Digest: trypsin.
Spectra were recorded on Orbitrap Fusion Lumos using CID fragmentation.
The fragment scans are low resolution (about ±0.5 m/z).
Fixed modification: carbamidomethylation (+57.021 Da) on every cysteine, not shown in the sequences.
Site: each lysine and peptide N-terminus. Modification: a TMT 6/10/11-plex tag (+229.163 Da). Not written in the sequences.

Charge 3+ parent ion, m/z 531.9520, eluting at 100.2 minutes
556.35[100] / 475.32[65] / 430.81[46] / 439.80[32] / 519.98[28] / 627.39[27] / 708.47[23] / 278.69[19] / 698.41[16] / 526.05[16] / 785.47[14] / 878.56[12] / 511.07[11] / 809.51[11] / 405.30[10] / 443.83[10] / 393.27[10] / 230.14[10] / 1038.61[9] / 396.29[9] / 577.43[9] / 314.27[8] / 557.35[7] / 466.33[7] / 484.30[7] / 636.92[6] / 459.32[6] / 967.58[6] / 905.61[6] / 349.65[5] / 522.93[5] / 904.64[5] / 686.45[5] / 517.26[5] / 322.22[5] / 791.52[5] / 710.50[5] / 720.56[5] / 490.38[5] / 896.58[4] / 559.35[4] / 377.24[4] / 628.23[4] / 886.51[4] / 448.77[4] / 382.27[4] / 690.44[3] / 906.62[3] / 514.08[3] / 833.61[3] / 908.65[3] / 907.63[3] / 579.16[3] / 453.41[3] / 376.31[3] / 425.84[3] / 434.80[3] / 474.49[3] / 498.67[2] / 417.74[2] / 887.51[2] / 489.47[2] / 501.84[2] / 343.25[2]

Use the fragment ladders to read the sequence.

With m/z 531.9520 and charge 3+, the precursor has a neutral mass of 1592.834 Da.

y ions: C-terminus first, starting mass water plus a proton (19.018):
y2 322.22: +303.20 = a gap that fits F + R, or M(+15.99) + R (order open)
y3 459.32: +137.10 = H
y4 556.35: +97.03 = P
y5 627.39: +71.04 = A
y6 698.41: +71.02 = A
y7 785.47: +87.06 = S
y8 886.51: +101.04 = T
What remains between the final y ion and the whole peptide (MH+)? 707.33 = an unresolved gap

From a start of one proton (1.007), the b ions read from the N-terminal end:
b1 377.24: +376.23 = F with the terminal +229.16
b2 490.38: +113.14 = L/I
b3 577.43: +87.05 = S
b4 708.47: +131.04 = M
b5 809.51: +101.04 = T
b6 896.58: +87.07 = S
b7 967.58: +71.00 = A
b8 1038.61: +71.03 = A

That gives FLSMTSAAPH{303.20}; these steps do not settle the rest. Leu and Ile weigh the same, so both are written L.

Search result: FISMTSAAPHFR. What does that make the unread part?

- FR: calculated 303.170, observed 303.20
Calculated mass 1592.834 Da; observed 1592.834 Da.

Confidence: 99%
Fragment ions:
556.35: y(4)
475.32: b(7)-H2O++
439.80: b(6)-H2O++
519.98: b(8)++
627.39: y(5)
708.47: b(4)
278.69: y(4)++
698.41: y(6)
526.05: precursor-H2O+++
785.47: y(7)
878.56: b(6)-H2O
511.07: b(8)-H2O++
809.51: b(5)
405.30: b(5)++
443.83: y(8)++
393.27: y(7)++
230.14: y(3)++
1038.61: b(8)
577.43: b(3)
314.27: y(5)++
557.35: y(4) isotope
484.30: b(7)++
636.92: b(10)++
459.32: y(3)
967.58: b(7)
349.65: y(6)++
322.22: y(2)
791.52: b(5)-H2O
710.50: b(11)++
490.38: b(2)
896.58: b(6)
377.24: b(1)
628.23: y(5) isotope
886.51: y(8)
448.77: b(6)++
690.44: b(4)-H2O
887.51: y(8) isotope